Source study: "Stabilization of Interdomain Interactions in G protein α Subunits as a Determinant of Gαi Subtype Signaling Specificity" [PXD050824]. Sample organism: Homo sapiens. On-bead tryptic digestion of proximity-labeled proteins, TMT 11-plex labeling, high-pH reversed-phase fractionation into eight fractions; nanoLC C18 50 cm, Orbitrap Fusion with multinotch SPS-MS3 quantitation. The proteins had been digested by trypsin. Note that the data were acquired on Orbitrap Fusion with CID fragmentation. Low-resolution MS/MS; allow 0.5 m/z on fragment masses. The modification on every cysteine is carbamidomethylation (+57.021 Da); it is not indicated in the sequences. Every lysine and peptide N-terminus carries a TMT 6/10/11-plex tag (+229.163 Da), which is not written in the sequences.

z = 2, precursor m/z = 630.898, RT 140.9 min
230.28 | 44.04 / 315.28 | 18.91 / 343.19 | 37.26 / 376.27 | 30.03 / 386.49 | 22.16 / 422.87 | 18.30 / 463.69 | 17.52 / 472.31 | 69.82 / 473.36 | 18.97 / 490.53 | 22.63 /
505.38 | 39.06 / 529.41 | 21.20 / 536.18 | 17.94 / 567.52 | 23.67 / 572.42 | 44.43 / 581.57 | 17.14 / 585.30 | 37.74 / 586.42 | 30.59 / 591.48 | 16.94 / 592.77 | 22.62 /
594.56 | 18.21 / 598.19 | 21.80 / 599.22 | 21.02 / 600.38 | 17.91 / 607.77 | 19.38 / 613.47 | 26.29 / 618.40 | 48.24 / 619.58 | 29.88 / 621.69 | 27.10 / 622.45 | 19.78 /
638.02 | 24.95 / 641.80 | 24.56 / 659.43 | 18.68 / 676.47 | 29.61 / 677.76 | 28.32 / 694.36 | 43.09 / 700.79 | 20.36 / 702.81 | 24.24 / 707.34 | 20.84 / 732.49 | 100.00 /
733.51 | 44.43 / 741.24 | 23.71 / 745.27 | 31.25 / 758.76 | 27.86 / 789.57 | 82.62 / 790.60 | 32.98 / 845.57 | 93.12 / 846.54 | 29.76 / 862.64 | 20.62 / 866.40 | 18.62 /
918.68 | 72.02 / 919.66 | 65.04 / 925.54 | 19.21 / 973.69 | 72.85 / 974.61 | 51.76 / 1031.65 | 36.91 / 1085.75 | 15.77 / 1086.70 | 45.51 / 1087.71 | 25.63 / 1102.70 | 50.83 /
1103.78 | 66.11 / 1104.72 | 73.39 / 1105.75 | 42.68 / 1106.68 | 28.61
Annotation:
- 529.41: y4
- 676.47: y5 +F
- 789.57: y6 +L
- 918.68: y7 +E
- 343.19: b1 +L
- 472.31: b2 +E
- 585.30: b3 +L
- 732.49: b4 +F
- 845.57: b5 +L
- 973.69: b6 +Q
- 1086.70: b7 +L
- 659.43: y5-NH3
- 315.28: a1
- 473.36: b2 isotope
- 733.51: b4 isotope
- 790.60: y6 isotope
- 846.54: b5 isotope
- 974.61: b6 isotope
- 1087.71: b7 isotope
Top hit: LELFLQLR, probability 99%
PTMs: only the fixed ones
Calculated mass: 1259.7804 Da
Share of listed intensity explained: 41%
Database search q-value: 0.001
Source protein: Triple functional domain protein (TRIO, O75962)
Position in protein: 782-789
Precursor neutral mass: 1259.781 Da
Order taken from the database: none